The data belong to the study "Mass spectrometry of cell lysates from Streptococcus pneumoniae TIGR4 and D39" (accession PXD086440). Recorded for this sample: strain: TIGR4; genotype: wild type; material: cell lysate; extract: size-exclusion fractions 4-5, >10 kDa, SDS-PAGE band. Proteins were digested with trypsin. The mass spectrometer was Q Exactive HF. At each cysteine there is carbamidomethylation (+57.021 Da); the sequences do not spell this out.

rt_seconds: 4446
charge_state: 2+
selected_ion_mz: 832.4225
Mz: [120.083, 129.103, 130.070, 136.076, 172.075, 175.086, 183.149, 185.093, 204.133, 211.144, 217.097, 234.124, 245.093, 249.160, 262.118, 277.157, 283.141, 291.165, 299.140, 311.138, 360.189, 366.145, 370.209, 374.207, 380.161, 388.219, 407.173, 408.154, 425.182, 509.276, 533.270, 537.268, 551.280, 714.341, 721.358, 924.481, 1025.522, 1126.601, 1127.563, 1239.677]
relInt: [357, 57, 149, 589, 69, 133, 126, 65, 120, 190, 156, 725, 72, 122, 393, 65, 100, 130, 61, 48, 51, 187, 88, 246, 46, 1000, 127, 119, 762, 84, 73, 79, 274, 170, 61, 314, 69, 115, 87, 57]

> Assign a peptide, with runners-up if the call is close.
1) NFYITTPIYYPSGK (very strong, 99%)

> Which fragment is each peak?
[(120.083, "F immonium"), (129.103, "y1-H2O"), (136.076, "Y immonium"), (183.149, "internal-PI-CO"), (185.093, "internal-PS"), (204.133, "y2"), (211.144, "internal-PI"), (234.124, "a2"), (245.093, "b2-NH3"), (262.118, "b2"), (283.141, "internal-FY-CO"), (291.165, "y3"), (311.138, "internal-FY"), (370.209, "y4-H2O"), (374.207, "internal-PIY"), (388.219, "y4"), (407.173, "b3-H2O"), (408.154, "b3-NH3"), (425.182, "b3"), (533.270, "y5-H2O"), (537.268, "internal-PIYY"), (551.280, "y5"), (714.341, "y6"), (721.358, "internal-PIYYPS"), (924.481, "y8"), (1025.522, "y9"), (1239.677, "y11")]

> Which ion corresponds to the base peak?
The signal at m/z 388.219 is annotated y4: the last 4 residues (PSGK), charge 1+.

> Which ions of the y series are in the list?
y2, y3, y4, y5, y6, y8, y9 and y11.

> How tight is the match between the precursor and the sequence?
The mass error is +0.7 ppm, as the calculated m/z is 832.4220.

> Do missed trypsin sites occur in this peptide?
It has none.